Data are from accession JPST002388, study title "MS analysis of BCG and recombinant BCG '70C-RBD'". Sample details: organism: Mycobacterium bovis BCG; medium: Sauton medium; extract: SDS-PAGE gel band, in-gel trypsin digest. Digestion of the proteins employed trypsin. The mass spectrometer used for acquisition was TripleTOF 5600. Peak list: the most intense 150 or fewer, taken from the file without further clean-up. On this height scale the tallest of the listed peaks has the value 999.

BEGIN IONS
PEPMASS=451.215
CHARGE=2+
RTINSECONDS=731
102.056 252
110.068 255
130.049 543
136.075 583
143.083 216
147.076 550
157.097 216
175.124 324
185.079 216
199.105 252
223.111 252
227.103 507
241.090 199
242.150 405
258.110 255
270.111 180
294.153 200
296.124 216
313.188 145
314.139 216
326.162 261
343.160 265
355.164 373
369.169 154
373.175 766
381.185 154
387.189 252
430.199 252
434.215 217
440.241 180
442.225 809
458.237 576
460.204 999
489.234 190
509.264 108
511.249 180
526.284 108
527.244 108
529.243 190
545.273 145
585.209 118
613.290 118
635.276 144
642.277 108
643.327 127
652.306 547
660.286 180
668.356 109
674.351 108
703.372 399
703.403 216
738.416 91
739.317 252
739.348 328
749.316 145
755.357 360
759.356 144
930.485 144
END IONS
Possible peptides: {"AAVAESPEQ": 0.99}
Modifications: none
Molecular formula: C37H60N10O16
Calculated monoisotopic mass: 900.4189 Da
Precursor neutral mass: 900.415 Da
Fragment assignments:
y1 +Q	147.076
y3 +PE	373.175
y4 +S	460.204
y6 +AE	660.286
y7 +V	759.356
b2 +AA	143.083
b3 +V	242.150
b4 +A	313.188
b5 +E	442.225
b8 +SPE	755.357
y1-NH3	130.049
y2-H2O	258.110
y3-H2O	355.164
y6-H2O	642.277
b6-H2O	511.249
internal ESP-H2O	296.124
internal ESP	314.139
internal VAES	387.189
Imm-E	102.056